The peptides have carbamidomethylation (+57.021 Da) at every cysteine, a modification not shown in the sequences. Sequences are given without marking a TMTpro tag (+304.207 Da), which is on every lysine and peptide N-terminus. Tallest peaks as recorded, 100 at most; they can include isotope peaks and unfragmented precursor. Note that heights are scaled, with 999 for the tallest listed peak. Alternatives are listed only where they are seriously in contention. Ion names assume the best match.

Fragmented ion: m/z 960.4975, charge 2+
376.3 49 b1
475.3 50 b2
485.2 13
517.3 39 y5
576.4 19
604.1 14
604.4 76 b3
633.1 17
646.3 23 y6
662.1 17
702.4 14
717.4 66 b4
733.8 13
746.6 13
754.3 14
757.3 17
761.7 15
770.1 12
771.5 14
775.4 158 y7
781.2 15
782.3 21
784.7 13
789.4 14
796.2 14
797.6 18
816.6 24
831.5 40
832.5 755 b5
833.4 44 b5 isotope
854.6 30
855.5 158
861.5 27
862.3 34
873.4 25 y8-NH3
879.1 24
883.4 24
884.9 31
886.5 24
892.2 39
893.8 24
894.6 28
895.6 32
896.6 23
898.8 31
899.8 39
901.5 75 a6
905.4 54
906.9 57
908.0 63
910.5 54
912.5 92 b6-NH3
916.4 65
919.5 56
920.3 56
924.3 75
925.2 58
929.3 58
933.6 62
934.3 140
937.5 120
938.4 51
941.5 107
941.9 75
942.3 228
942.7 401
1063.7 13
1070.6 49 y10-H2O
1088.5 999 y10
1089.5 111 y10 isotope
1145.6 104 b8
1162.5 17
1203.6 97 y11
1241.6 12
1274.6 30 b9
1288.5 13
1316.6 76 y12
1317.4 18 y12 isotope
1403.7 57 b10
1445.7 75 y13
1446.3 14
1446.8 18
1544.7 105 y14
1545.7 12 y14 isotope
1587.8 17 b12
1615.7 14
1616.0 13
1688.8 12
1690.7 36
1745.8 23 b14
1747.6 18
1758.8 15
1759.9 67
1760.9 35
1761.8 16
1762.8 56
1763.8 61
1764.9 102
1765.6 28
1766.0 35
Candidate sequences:
- AVELDPTDEEALASR [confident, 99%]
Modified residues: only the fixed ones | Chemical formula: C75[13C]7H135N19[15N]2O31 | Theoretical neutral mass: 1918.9808 Da | Error: -0.2 ppm | Share of listed intensity explained: 49% | Bond coverage: 10 of 14 | Source protein: Uncharacterized protein (KY5_3497c, A0A291QAL7) | Taxon: Streptomyces formicae | Order not fixed by the main ion series: P6-D8, A11-L12, A13-S14

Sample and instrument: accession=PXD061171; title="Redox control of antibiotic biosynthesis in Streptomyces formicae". Source organism: Streptomyces formicae. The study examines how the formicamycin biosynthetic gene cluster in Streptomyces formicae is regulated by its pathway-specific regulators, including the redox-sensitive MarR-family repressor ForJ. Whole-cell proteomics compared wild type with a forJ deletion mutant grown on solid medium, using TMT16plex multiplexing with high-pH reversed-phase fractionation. The sample: material: whole-cell biomass; medium: SFM agar; time: 5 days growth. The peptides result from digestion with trypsin. Mass spectrometer: Orbitrap Eclipse. Fragmentation method: CID. Expect fragment mass errors of up to 0.5 m/z.